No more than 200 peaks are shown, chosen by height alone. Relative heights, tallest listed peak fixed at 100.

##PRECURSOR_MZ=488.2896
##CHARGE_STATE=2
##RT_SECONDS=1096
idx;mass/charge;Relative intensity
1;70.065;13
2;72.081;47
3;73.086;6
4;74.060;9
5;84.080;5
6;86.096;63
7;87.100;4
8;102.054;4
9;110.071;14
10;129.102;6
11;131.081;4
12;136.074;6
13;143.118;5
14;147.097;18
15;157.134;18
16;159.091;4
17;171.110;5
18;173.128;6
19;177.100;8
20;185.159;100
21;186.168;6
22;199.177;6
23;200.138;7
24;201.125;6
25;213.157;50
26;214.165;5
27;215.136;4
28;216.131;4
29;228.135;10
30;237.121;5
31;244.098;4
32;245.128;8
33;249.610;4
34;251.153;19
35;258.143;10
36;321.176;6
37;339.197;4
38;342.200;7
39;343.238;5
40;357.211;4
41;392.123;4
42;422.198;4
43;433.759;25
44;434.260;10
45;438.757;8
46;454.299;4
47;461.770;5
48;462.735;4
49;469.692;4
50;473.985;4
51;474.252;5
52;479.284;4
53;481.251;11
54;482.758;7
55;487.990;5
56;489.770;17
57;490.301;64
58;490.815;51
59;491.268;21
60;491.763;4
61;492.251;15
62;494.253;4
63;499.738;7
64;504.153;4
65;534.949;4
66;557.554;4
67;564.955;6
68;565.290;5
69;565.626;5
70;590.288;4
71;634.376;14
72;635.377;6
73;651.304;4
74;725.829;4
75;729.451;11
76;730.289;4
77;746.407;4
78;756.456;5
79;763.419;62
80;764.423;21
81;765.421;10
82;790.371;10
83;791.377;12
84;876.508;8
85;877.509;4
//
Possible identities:
#1 VIESLLSSK	95%
Modified residues: none; Molecular formula: C43H78N10O15; Monoisotopic mass: 974.5648 Da; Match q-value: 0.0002; Precursor neutral mass: 974.565 Da; Residues whose order the peaks leave open: S4-L6, S7-K9
Peaks accounted for: immonium V = 72.081, immonium K-NH3 = 84.080, immonium L/I = 86.096, immonium L/I isotope = 87.100, immonium E = 102.054, y1-H2O = 129.102, b2 = 213.157, y2-H2O = 216.131, y3 = 321.176, b3 = 342.200, y8^2+ = 438.757, precursor-H2O^2+ = 479.284, y6 = 634.376, y6 isotope = 635.377, y7-NH3 = 746.407, y7 = 763.419, y7 isotope = 764.423, y7 2nd isotope = 765.421, y8 = 876.508, y8 isotope = 877.509

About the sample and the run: The sample material stems from Methylotuvimicrobium alcaliphilum 20Z. Sample details: material: cells; medium: Pi medium with methane. The sample was digested using trypsin. MS instrument: 6550 iFunnel Q-TOF LC/MS.